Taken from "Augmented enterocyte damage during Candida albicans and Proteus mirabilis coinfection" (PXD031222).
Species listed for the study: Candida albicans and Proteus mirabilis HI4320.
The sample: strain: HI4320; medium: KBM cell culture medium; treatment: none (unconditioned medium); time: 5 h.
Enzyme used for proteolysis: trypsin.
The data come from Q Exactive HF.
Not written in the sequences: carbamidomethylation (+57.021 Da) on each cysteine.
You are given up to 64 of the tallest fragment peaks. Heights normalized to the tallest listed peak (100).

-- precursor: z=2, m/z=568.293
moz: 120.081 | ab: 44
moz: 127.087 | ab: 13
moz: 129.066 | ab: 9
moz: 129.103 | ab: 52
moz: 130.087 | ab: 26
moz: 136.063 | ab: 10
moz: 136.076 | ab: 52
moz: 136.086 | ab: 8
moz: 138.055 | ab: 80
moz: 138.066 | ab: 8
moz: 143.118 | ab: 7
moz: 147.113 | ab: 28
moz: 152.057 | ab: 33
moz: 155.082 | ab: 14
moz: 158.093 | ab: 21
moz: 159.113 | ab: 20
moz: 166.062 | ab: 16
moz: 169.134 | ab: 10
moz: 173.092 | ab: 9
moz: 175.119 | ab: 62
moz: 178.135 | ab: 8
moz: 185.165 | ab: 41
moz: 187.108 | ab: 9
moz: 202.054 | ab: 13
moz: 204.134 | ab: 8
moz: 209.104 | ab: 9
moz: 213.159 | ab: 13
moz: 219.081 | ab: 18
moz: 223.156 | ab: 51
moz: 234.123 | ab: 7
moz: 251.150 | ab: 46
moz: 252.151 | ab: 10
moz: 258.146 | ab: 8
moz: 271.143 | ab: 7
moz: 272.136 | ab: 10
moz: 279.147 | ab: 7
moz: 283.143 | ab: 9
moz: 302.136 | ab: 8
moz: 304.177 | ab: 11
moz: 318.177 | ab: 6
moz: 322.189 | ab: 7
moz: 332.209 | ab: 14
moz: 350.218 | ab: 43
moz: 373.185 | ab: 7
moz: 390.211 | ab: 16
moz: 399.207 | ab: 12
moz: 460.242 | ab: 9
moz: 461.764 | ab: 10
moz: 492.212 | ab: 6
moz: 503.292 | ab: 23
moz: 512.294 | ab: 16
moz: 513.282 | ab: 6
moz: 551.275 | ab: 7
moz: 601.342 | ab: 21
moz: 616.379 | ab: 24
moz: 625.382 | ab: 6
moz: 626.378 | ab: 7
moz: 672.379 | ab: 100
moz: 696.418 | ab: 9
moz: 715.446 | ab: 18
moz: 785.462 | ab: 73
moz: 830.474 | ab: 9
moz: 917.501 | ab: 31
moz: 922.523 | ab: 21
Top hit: AM(ox)SDVIITNR
Estimated probability: 0.99
PTMs: oxidation on M2 | Intensity explained: 19% | Backbone bonds with an ion: 7 of 9 | Protein: UDP-glucose 6-dehydrogenase (ugd, B4F145) | Location: 358-367 | Order taken from the database: A1-M2, T8-N9
Fragment ions:
b2-CH4SO 155.08
y1-NH3 158.09
y1 175.12
b2 219.08
y2-NH3 272.14
y3-NH3 373.19
y3 390.21
y4 503.29
y5 616.38
y6 715.45
y7 830.47
y8 917.50
Another precursor seems to contribute: VIHLAAQAGVR (2+), giving b2 213.16, b3 350.22, y6 601.34, y7 672.38, y8 785.46, y9 922.52